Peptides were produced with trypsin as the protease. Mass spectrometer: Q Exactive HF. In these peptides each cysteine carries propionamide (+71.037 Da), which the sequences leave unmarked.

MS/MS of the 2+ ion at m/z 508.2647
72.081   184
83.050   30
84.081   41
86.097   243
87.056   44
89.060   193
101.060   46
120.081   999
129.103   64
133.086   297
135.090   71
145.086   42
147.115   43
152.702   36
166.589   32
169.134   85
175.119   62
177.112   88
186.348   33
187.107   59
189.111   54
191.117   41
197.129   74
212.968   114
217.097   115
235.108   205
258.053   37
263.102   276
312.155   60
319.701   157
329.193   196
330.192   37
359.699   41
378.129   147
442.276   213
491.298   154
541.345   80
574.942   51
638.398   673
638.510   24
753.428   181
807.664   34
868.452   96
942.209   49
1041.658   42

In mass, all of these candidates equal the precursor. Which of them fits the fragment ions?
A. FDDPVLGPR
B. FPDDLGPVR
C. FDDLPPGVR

Candidate A, FDDPVLGPR. Matched b and y ions stand at 10 for A, 3 for B and 7 for C.

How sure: 0.99
Marked peaks: 72.08 imm V | 86.10 imm L/I | 120.08 imm F | 169.13 int(PV-CO) | 175.12 y1 | 197.13 int(PV) | 235.11 a2 | 263.10 b2 | 312.16 int(DPV) | 319.70 y6^2 | 329.19 y3 | 378.13 b3 | 442.28 y4 | 541.35 y5 | 638.40 y6 | 753.43 y7 | 868.45 y8